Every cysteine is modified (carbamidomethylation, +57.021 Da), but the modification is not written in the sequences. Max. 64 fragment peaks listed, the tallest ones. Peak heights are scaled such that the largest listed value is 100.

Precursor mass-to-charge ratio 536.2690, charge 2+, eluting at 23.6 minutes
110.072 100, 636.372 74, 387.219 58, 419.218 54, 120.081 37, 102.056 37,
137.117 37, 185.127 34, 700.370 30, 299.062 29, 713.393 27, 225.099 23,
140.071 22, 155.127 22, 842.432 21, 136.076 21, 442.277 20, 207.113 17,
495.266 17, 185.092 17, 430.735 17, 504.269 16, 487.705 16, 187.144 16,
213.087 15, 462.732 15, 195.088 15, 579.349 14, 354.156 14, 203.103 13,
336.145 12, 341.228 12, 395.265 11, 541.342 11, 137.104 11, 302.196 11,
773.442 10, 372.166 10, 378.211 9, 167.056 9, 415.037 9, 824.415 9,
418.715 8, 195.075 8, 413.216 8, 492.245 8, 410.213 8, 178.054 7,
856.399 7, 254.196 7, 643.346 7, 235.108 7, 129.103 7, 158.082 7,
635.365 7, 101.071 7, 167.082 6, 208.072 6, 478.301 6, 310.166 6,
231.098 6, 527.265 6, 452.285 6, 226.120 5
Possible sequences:
* FSHGTM[Oxidation]PLR[Label:13C(6)15N(4)], 0.99
Monoisotopic mass: 1070.5207 Da | Cleavages seen: 6 of 8 | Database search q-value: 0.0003 | Precursor neutral mass: 1070.523 Da
Matched peaks:
| m/z | ion |
|---|---|
| 110.072 | immonium H |
| 120.081 | immonium F |
| 185.127 | y1 |
| 207.113 | a2 |
| 235.108 | b2 |
| 354.156 | b3-H2O |
| 372.166 | b3 |
| 387.219 | y7-CH4SO++ |
| 395.265 | y3 |
| 410.213 | y7-H2O++ |
| 419.218 | y7++ |
| 430.735 | y8-CH4SO++ |
| 462.732 | y8++ |
| 478.301 | y4-CH4SO |
| 504.269 | p-CH4SO++ |
| 527.265 | p-H2O++ |
| 579.349 | y5-CH4SO |
| 636.372 | y6-CH4SO |
| 643.346 | y5 |
| 700.370 | y6 |

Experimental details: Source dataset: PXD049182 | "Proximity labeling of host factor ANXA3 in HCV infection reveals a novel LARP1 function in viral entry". Sample conditions: organism: Homo sapiens; hepatitis C virus; strain: Huh7.5; material: cell lysate streptavidin pull-down; extract: biotinylated proteins, streptavidin enrichment, in-gel trypsin digest. Protease: trypsin. Tandem mass spectra were obtained on Q Exactive by means of HCD fragmentation.